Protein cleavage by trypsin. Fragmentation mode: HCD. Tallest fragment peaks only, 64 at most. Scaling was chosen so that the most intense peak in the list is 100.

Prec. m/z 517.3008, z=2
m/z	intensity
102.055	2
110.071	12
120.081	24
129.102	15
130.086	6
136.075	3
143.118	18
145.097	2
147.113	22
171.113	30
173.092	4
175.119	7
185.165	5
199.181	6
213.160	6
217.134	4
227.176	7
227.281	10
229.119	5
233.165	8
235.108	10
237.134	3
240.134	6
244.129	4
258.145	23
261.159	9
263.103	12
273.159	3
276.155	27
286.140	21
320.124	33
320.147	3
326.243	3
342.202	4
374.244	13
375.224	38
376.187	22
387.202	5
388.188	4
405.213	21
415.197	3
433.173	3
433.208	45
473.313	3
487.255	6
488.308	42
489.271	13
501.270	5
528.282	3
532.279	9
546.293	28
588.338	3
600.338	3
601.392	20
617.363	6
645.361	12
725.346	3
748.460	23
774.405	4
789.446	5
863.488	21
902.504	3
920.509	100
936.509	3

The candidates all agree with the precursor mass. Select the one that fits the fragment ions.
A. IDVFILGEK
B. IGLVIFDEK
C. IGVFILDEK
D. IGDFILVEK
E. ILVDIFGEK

Answer: D
Matched b and y ion counts: 5 for A, 5 for B, 5 for C, 12 for D and 5 for E.

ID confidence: 99%
Assigned peaks:
y8	920.509
b4	433.208
y4	488.308
y3	375.224
int GDF	320.124
b2	171.113
b5	546.293
y2	276.155
Imm-F	120.081
a3	258.145
y6	748.460
y1	147.113
int DFI	376.187
a4	405.213
y7	863.488
b3	286.140
y5	601.392
a2	143.118
y1-H2O	129.102
int FIL	374.244
int DFIL	489.271
int DF	263.103
int DF-CO	235.108
int FI	261.159
int FI-CO	233.165
int IL	227.176
int IL-CO	199.181
y1-NH3	130.086
int LV	213.160
int VE	229.119
int LV-CO	185.165
int LVE	342.202
b4-H2O	415.197
y8-H2O	902.504
int FILV	473.313
int ILV	326.243
b5-H2O	528.282
Imm-E	102.055